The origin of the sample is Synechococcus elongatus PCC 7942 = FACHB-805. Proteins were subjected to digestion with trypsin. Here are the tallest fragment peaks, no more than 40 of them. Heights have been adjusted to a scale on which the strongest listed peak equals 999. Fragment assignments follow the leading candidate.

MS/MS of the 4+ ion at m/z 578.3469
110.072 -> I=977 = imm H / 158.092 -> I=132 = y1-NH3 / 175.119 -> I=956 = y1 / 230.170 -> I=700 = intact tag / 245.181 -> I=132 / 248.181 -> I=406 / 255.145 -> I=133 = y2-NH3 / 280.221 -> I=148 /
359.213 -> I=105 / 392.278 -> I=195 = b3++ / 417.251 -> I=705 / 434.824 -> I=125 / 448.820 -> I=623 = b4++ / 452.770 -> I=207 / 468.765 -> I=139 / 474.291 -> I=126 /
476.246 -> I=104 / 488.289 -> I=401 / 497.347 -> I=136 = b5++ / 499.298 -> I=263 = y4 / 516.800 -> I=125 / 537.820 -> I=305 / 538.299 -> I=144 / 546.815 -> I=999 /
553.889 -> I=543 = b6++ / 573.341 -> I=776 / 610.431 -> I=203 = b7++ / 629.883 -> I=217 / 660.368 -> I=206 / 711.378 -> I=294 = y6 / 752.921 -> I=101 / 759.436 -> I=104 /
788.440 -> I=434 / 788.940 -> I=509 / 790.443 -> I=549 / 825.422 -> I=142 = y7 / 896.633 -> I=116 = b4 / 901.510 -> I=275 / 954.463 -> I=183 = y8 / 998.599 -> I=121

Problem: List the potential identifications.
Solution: [TMT6plex]-K[TMT6plex]PVIPLLHENPDNLPR [0.99]
Likely also present: [TMT6plex]-MK[TMT6plex]DAAVAIVSDR/3 at m/z 578.67, with y4 476.246, y6 660.368, y7 759.436, y9 901.510